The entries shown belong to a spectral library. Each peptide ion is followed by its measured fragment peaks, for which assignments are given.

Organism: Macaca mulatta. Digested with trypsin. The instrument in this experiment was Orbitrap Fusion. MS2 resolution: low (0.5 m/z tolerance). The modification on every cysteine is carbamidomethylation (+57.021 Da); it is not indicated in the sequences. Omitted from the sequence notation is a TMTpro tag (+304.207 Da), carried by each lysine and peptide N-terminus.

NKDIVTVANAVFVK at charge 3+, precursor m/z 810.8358
1. 451.4 = 41 <y1>
2. 483.9 = 29 <b3^2>
3. 540.2 = 18
4. 550.4 = 33 <y2>
5. 569.9 = 21
6. 679.4 = 20 <y3-H2O>
7. 690.2 = 36 <b7^2>
8. 697.4 = 89 <y3>
9. 725.5 = 75 <b8^2>
10. 750.6 = 40
11. 765.7 = 23
12. 782.9 = 80 <b9^2>
13. 786.9 = 34
14. 790.7 = 22 <y12^2>
15. 791.4 = 30
16. 793.8 = 36
17. 795.6 = 33
18. 796.6 = 45 <y4>
19. 796.9 = 22
20. 797.9 = 46
21. 817.1 = 83
22. 817.9 = 27
23. 818.7 = 25
24. 819.1 = 42
25. 832.3 = 62
26. 836.5 = 20
27. 842.0 = 37
28. 844.0 = 41
29. 849.4 = 69
30. 850.2 = 18
31. 853.5 = 24
32. 854.2 = 35
33. 863.0 = 29
34. 864.4 = 51
35. 864.7 = 24
36. 867.5 = 36 <y5 or b11^2>
37. 868.1 = 68
38. 868.5 = 34
39. 872.1 = 100
40. 877.0 = 92
41. 878.0 = 40
42. 890.3 = 69
43. 892.1 = 54
44. 898.2 = 73
45. 908.8 = 74
46. 916.5 = 52
47. 920.6 = 40
48. 922.8 = 61
49. 929.9 = 72
50. 930.7 = 24
51. 937.0 = 55
52. 941.1 = 26
53. 941.5 = 77 <b12^2>
54. 942.8 = 61
55. 949.2 = 48
56. 961.7 = 40
57. 989.3 = 33
58. 989.9 = 43
59. 990.7 = 49 <b13^2>
60. 1002.0 = 33
61. 1043.0 = 23
62. 1131.0 = 21
63. 1138.2 = 26
64. 1165.8 = 18
How sure: 0.99

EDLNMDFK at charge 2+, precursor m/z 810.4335
1. 434.2 = 10 <b1>
2. 451.3 = 16 <y1>
3. 549.3 = 71 <b2>
4. 597.4 = 9
5. 598.3 = 100 <y2>
6. 599.4 = 13 <y2 isotope>
7. 605.8 = 17
8. 606.3 = 18
9. 641.4 = 37
10. 641.9 = 33
11. 642.4 = 14
12. 662.3 = 11 <b3>
13. 697.9 = 18
14. 698.3 = 14
15. 698.9 = 12
16. 713.4 = 14 <y3>
17. 771.9 = 8
18. 776.4 = 16 <b4>
19. 782.6 = 9
20. 783.1 = 26
21. 788.7 = 28
22. 789.1 = 15
23. 789.4 = 9
24. 789.9 = 11
25. 793.4 = 9
26. 793.9 = 15
27. 794.4 = 13
28. 798.5 = 12
29. 801.4 = 15 <precursor-H2O^2>
30. 801.9 = 18
31. 837.0 = 8
32. 842.5 = 16
33. 843.4 = 8
34. 844.4 = 22 <y4>
35. 886.5 = 13
36. 887.4 = 8
37. 907.4 = 17 <b5>
38. 958.5 = 12 <y5>
39. 1022.5 = 91 <b6>
40. 1023.5 = 20 <b6 isotope>
41. 1033.5 = 20
42. 1034.4 = 11
43. 1035.6 = 19
44. 1071.6 = 51 <y6>
45. 1072.6 = 8 <y6 isotope>
46. 1092.0 = 13
47. 1092.5 = 8
48. 1127.6 = 13
49. 1146.5 = 13
50. 1147.6 = 15
51. 1169.6 = 15 <b7>
52. 1186.6 = 21 <y7>
53. 1187.4 = 8
54. 1217.6 = 9
55. 1390.7 = 11
56. 1457.7 = 9
57. 1458.7 = 19
58. 1459.6 = 35
59. 1460.7 = 18
60. 1461.7 = 20
61. 1462.7 = 28
62. 1463.8 = 33
63. 1464.7 = 40
64. 1465.7 = 30
How sure: 0.99

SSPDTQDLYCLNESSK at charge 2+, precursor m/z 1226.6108
1. 451.3 = 18 <y1>
2. 479.2 = 14 <b2>
3. 538.3 = 14 <y2>
4. 625.3 = 34 <y3>
5. 691.3 = 94 <b4>
6. 692.3 = 30 <b4 isotope>
7. 754.4 = 25 <y4>
8. 868.4 = 44 <y5>
9. 869.5 = 15 <y5 isotope>
10. 897.8 = 22
11. 898.3 = 46
12. 898.9 = 37
13. 920.4 = 16 <b6>
14. 981.5 = 28 <y6>
15. 982.4 = 14 <y6 isotope>
16. 1011.0 = 13
17. 1011.5 = 12
18. 1012.0 = 17
19. 1034.6 = 14
20. 1035.5 = 90 <b7>
21. 1036.5 = 56 <b7 isotope>
22. 1037.4 = 17
23. 1141.6 = 57 <y7>
24. 1142.6 = 43 <y7 isotope>
25. 1148.5 = 55 <b8>
26. 1149.5 = 37 <b8 isotope>
27. 1159.5 = 23
28. 1159.9 = 33
29. 1160.4 = 32
30. 1160.8 = 33
31. 1208.6 = 15
32. 1209.0 = 18
33. 1270.7 = 12
34. 1292.5 = 25
35. 1293.2 = 47
36. 1293.6 = 26 <b9-H2O>
37. 1294.2 = 16
38. 1294.7 = 18
39. 1304.7 = 40 <y8>
40. 1305.6 = 32 <y8 isotope>
41. 1311.6 = 56 <b9>
42. 1312.5 = 32 <b9 isotope>
43. 1370.8 = 13
44. 1417.7 = 100 <y9>
45. 1418.7 = 79 <y9 isotope>
46. 1419.7 = 12
47. 1446.7 = 24
48. 1447.2 = 23
49. 1447.6 = 11
50. 1472.0 = 11
51. 1532.7 = 20 <y10>
52. 1533.6 = 15 <y10 isotope>
53. 1556.6 = 17
54. 1557.1 = 12
55. 1584.7 = 31 <b11>
56. 1585.7 = 25 <b11 isotope>
57. 1761.8 = 72 <y12>
58. 1762.8 = 71 <y12 isotope>
59. 1763.8 = 19
60. 1827.8 = 32 <b13>
61. 1828.9 = 29 <b13 isotope>
62. 1829.8 = 13
63. 1973.9 = 39 <y14>
64. 1974.9 = 22 <y14 isotope>
How sure: 0.99

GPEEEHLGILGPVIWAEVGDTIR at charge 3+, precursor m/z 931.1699
1. 478.7 = 5
2. 492.2 = 34 <b6^2>
3. 492.7 = 8
4. 548.8 = 24 <b7^2>
5. 549.2 = 6
6. 561.3 = 11 <y5>
7. 576.7 = 10
8. 577.3 = 82 <b8^2>
9. 577.7 = 20
10. 578.3 = 5
11. 588.3 = 5 <b3>
12. 619.8 = 36
13. 620.3 = 11
14. 633.8 = 86 <b9^2>
15. 634.4 = 32
16. 660.4 = 9 <y6>
17. 676.4 = 8
18. 676.9 = 5
19. 690.3 = 68 <b10^2>
20. 690.8 = 25
21. 691.8 = 4
22. 717.4 = 18 <b4>
23. 718.3 = 6 <b4 isotope>
24. 718.8 = 64 <b11^2>
25. 719.3 = 37
26. 789.3 = 7 <y7>
27. 816.9 = 21 <b13^2>
28. 846.4 = 22 <b5>
29. 847.4 = 4 <b5 isotope>
30. 859.4 = 5
31. 860.0 = 5
32. 860.4 = 13 <y8>
33. 873.5 = 30 <b14^2>
34. 874.0 = 19
35. 874.5 = 4
36. 905.0 = 7 <y17^2>
37. 944.5 = 5
38. 966.5 = 12 <b15^2>
39. 983.4 = 10 <b6>
40. 1002.2 = 12 <b16^2>
41. 1006.0 = 5
42. 1046.5 = 36 <y9>
43. 1047.4 = 9 <y9 isotope>
44. 1047.8 = 4
45. 1066.6 = 10 <b17^2>
46. 1086.6 = 6
47. 1087.0 = 12
48. 1116.1 = 6
49. 1116.6 = 6 <b18^2>
50. 1145.1 = 6 <b19^2>
51. 1159.6 = 11 <y10>
52. 1202.1 = 7 <b20^2>
53. 1355.7 = 84 <y12>
54. 1356.7 = 34 <y12 isotope>
55. 1357.6 = 5
56. 1412.7 = 100 <y13>
57. 1413.7 = 39 <y13 isotope>
58. 1414.2 = 4
59. 1414.9 = 6
60. 1525.8 = 36 <y14>
61. 1526.8 = 19 <y14 isotope>
62. 1638.9 = 6 <y15>
63. 1695.9 = 17 <y16>
64. 1696.9 = 8 <y16 isotope>
How sure: 0.99